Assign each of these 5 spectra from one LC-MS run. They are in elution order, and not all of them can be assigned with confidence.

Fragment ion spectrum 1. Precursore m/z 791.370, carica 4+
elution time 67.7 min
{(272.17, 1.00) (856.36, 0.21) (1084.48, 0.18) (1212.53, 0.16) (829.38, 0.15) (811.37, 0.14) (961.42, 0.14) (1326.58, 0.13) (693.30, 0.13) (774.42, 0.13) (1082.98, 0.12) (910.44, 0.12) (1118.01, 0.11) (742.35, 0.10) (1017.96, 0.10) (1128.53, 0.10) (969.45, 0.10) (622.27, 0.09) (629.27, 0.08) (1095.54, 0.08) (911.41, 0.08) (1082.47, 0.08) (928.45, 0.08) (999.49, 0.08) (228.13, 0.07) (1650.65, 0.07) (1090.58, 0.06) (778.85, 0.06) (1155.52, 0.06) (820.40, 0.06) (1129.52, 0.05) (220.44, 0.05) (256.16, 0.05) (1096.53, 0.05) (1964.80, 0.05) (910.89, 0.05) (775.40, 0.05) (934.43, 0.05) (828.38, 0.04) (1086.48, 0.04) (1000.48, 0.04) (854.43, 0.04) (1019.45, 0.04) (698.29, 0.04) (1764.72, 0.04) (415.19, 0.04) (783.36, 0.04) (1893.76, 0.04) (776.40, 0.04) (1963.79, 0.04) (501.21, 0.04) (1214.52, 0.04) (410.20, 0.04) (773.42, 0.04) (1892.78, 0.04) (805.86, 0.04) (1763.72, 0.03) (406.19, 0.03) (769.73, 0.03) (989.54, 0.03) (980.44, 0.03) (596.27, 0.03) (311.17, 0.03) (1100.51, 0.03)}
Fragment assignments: 272.17 y2, 829.38 b7, 811.37 b7-H2O, 961.42 y17++, 1082.98 y19++ isotope, 910.44 b8-H2O, 1118.01 y20++, 742.35 b6, 1017.96 y18++, 1128.53 b10, 629.27 b5, 911.41 b8-NH3, 1082.47 y19++, 928.45 b8, 999.49 b9, 910.89 y16++, 828.38 y7-H2O, 1086.48 b20-NH3++, 415.19 b7++, 501.21 b4, 406.19 b7-H2O++
Shortlist:
#1 AYHEQLSVAEITNACFEPANQM(ox)VKCD(-h2o)PR (15%)
#2 AYHEQLSVAEITNACFE(-h2o)PANQM(ox)VKCDPR (15%)
#3 anything else (70%)
The doubt is over which residue is modified.

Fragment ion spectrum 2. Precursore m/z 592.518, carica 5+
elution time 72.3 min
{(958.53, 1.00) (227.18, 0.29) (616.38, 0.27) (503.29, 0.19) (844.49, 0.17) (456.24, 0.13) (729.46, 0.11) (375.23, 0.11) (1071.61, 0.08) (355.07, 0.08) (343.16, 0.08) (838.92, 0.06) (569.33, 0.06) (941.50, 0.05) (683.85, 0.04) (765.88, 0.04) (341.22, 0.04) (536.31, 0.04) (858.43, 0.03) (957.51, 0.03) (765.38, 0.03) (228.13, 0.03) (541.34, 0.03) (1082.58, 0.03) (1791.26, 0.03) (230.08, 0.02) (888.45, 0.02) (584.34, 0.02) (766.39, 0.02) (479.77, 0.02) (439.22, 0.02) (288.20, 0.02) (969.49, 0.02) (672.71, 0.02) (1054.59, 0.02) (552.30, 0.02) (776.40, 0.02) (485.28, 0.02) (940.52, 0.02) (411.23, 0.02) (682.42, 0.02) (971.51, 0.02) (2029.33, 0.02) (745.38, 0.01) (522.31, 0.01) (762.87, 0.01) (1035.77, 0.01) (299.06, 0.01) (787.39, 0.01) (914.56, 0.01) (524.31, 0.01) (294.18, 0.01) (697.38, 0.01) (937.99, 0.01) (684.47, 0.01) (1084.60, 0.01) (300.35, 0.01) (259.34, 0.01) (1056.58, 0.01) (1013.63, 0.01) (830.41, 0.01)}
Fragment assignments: 958.53 y8, 227.18 int. II, 616.38 y5, 503.29 y4, 844.49 y7, 456.24 int. IIND, 729.46 y6, 375.23 y3, 1071.61 y9, 343.16 int. IND, 941.50 y8-NH3, 341.22 int. IIN, 536.31 y9++, 228.13 int. IN, 230.08 int. ND, 584.34 y10-NH3++, 479.77 y8++, 288.20 y2, 1054.59 y9-NH3, 485.28 y4-H2O, 940.52 y8-H2O
Shortlist:
#1 IAHIM(ox)GPPDRCEHAARIINDLLQSLR at M+3 (90%)
Monoisotopic mass: 2954.5331 Da | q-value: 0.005 | Source protein: Far upstream element-binding protein 2 (KHSRP, Q92945) | Protein positions: 369-394 | Residues whose order the peaks leave open: I1-I17, L25-R26

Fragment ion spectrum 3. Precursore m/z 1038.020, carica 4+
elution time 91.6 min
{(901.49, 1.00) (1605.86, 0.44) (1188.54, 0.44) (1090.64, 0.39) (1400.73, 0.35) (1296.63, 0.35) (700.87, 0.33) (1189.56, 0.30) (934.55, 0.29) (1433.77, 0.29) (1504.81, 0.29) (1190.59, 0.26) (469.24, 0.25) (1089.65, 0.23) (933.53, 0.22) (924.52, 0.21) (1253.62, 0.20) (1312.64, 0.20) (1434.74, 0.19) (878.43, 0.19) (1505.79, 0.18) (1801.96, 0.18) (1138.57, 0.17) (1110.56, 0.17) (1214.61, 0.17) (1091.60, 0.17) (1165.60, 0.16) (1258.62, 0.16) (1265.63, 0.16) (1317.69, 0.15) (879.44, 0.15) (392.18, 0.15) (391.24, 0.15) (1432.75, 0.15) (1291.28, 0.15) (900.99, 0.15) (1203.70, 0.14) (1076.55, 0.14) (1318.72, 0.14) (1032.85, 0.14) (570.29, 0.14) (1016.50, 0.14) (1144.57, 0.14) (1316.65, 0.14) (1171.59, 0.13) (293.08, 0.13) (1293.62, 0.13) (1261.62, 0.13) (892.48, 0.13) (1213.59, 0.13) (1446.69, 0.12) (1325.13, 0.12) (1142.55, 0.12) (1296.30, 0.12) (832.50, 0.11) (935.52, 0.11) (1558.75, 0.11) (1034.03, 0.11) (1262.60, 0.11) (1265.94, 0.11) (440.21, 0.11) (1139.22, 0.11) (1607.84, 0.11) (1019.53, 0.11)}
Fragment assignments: 1312.64 y22-H2O++, 878.43 y7, 1505.79 b14, 1317.69 y11, 1293.62 b23-NH3++, 1142.55 y29+++
Shortlist:
#1 VSSYATLFAQALPRDAHSTPYYYARPQTLPLSYQDR at M+2 (50%)
#2 anything else (50%)

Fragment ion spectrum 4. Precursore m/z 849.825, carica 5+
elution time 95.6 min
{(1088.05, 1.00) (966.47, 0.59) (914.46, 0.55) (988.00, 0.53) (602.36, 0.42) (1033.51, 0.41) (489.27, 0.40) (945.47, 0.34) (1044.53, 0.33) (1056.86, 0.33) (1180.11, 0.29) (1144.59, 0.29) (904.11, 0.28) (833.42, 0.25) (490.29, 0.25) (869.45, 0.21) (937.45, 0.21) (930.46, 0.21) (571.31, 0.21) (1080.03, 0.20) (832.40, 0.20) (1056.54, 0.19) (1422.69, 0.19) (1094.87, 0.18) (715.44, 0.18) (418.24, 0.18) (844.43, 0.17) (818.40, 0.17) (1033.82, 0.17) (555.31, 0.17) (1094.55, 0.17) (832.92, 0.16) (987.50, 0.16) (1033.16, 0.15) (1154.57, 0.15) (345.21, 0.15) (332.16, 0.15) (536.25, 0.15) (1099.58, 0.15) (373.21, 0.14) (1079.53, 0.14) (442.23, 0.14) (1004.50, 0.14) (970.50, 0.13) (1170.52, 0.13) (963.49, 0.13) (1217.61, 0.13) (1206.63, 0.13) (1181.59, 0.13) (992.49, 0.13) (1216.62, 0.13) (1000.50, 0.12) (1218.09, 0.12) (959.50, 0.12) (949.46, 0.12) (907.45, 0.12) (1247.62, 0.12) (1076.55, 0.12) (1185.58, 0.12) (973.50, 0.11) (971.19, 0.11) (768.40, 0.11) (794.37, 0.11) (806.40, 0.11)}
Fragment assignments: 1033.51 y26+++, 945.47 b9-H2O, 904.11 y22+++, 930.46 y16++, 1080.03 y18++, 832.40 b8-H2O, 1094.87 y28+++, 555.31 y10++, 332.16 b3-H2O, 536.25 b4, 1004.50 y25+++, 963.49 b9, 1206.63 y11-H2O, 1216.62 b12-H2O, 1218.09 y20++
Shortlist:
#1 YSVWIGGSILASLSTFQQ(deam)M(ox)WISKQEYDESGPSIVHRK (35%)
#2 YSVWIGGSILASLSTFQQM(ox)WISKQEYDESGPSIVHRK at M+1 (20%)
#3 YSVWIGGSILASLSTFQ(deam)QM(ox)WISKQEYDESGPSIVHRK (15%)
#4 YSVWIGGSILASLSTFQQM(ox)WISKQ(deam)EYDESGPSIVHRK (10%)
#5 anything else (20%)

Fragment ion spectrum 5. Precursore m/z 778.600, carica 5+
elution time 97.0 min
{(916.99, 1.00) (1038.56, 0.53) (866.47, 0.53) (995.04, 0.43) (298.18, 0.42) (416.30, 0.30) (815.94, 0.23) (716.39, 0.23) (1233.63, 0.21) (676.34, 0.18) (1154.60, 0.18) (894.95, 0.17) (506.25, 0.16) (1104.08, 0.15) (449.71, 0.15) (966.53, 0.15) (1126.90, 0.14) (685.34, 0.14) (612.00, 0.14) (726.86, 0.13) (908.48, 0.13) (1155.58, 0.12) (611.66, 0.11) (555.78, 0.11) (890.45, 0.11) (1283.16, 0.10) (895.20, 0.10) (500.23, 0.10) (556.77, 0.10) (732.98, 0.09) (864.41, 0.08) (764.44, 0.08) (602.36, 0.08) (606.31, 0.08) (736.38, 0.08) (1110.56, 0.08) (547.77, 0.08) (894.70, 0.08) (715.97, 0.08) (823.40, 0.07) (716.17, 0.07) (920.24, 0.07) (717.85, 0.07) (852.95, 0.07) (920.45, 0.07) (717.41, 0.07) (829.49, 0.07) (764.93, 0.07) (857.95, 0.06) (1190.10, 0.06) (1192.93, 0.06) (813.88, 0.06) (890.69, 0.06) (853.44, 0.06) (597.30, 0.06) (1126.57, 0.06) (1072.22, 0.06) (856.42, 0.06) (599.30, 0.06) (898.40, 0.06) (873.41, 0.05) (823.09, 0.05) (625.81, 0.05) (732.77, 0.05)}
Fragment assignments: 916.99 y16++, 1038.56 y19++, 866.47 y15++, 995.04 y18++, 416.30 y3, 815.94 y14++, 716.39 y6, 1233.63 y23++, 1154.60 y21++, 1104.08 y20++, 966.53 y17++, 1126.90 y31+++, 612.00 y16+++ isotope, 908.48 y16-NH3++, 611.66 y16+++, 1283.16 y24++, 764.44 y13++, 602.36 y5, 736.38 y20+++, 829.49 y7, 857.95 y15-NH3++, 1190.10 y22++, 1192.93 y33+++
Shortlist:
#1 LPTPTYGDLN(deam)HLVSATMSGVTTCLRFPGQLNADLRK at M+1 (80%)
#2 LPTPTYGDLNHLVSATMSGVTTCLRFPGQLNADLRK at M+2 (5%)
Either deamidation, or the instrument picked a heavier isotope.

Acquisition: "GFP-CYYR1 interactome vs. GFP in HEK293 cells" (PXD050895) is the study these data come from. The biological source of the sample is Homo sapiens. Conditions of this sample: strain: HEK293; material: cell lysate; extract: GFP-Trap affinity pull-down. Cleavage enzyme: trypsin. Fragmentation by HCD; spectra measured on Q Exactive HF-X.